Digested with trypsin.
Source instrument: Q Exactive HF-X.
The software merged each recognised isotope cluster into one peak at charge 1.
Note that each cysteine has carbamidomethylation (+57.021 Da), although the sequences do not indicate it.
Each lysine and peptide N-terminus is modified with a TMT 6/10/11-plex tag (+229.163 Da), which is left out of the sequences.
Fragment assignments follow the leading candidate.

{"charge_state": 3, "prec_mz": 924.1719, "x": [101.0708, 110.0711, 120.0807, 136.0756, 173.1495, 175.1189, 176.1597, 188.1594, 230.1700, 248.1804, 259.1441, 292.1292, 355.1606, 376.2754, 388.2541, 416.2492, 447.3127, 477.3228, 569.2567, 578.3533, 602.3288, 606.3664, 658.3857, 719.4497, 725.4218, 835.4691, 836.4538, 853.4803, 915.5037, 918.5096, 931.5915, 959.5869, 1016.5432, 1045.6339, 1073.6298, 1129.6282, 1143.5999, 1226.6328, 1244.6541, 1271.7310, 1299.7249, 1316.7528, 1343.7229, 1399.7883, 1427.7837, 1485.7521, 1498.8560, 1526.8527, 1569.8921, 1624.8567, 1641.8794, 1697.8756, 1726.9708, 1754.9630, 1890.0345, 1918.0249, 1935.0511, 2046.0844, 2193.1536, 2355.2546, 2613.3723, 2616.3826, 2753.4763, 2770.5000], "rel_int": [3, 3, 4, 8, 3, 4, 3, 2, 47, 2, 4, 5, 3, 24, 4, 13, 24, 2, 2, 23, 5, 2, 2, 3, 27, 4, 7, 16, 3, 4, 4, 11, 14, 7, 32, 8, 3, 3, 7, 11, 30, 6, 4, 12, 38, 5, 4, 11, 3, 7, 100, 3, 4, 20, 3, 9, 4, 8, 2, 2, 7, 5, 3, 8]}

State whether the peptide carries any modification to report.
Modifications to report: none.

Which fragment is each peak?
376.2754  y1
447.3127  y2
578.3533  y3
725.4218  y4
853.4803  y5
1016.5432  y6
1129.6282  y7
1244.6541  y8
1343.7229  y9
1697.8756  y12
2355.2546  y15
416.2492  b1
602.3288  b2
959.5869  b3
1073.6298  b4
1299.7249  b6
1427.7837  b7
1526.8527  b8
1641.8794  b9
1754.9630  b10
1918.0249  b11
2046.0844  b12
2193.1536  b13
836.4538  y5-NH3
1226.6328  y8-H2O
1624.8567  b9-NH3
388.2541  a1
931.5915  a3
1045.6339  a4
1271.7310  a6
1399.7883  a7
1498.8560  a8
1726.9708  a10
1890.0345  a11
2770.5000  precursor
292.1292  YQ internal
355.1606  PEQ internal
569.2567  PEQVD internal
658.3857  WKN internal
101.0708  imm(Q)
120.0807  imm(F)
136.0756  imm(Y)
230.1700  tag ion

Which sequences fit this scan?
WWKNPEQVDLYQFMAK
Conf.: 99%
Not ruled out: nothing close

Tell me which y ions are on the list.
y1, y2, y3, y4, y5, y6, y7, y8, y9, y12 and y15.

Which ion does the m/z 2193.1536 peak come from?
m/z 2193.1536 is assigned as b13, that is, the first 13 residues (WWKNPEQVDLYQF), charge 1+.